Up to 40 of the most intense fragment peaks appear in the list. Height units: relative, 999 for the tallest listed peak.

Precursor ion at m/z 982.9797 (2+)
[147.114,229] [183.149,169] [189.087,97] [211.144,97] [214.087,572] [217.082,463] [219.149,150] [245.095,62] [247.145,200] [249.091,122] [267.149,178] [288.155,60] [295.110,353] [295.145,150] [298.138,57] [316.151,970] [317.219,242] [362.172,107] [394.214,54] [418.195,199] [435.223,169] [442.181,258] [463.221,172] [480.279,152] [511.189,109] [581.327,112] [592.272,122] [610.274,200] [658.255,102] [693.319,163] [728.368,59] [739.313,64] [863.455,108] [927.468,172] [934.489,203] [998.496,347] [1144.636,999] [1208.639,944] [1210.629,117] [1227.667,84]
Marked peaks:
ion	m/z
y1	147.114
internal PI-CO	183.149
a2	189.087
internal PI	211.144
b2	217.082
internal VF-CO	219.149
internal M(ox)P	245.095
internal VF	247.145
internal M(ox)T	249.091
internal FF-CO	267.149
a3	288.155
internal FM(ox)	295.110
internal FF	295.145
b3-H2O	298.138
b3	316.151
y3	317.219
internal DVF	362.172
internal VFF	394.214
a4	435.223
internal FFM(ox)	442.181
b4	463.221
y4	480.279
y5	581.327
b5-H2O	592.272
y6	728.368
b6-H2O	739.313
y8	927.468
y9	998.496
y11-CH4SO	1144.636
y11	1208.639
Putative IDs:
- TDVFFM(ox)PIAAQM(ox)TYGIK | 99%
Calculated mass: 1963.9424 Da | Error: +1.3 ppm | Intensity explained: 80% | Protein's organism: Sordaria macrospora | Measured neutral mass: 1963.945 Da

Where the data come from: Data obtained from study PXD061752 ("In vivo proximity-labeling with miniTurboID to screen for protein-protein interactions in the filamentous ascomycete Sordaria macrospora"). Sample from Sordaria macrospora. The sample: material: mycelium, biotin affinity-enriched proteins; medium: Biomalt maize medium. Proteolysis was carried out with trypsin. Acquisition instrument: Q Exactive HF. The software merged each recognised isotope cluster into one peak at charge 1.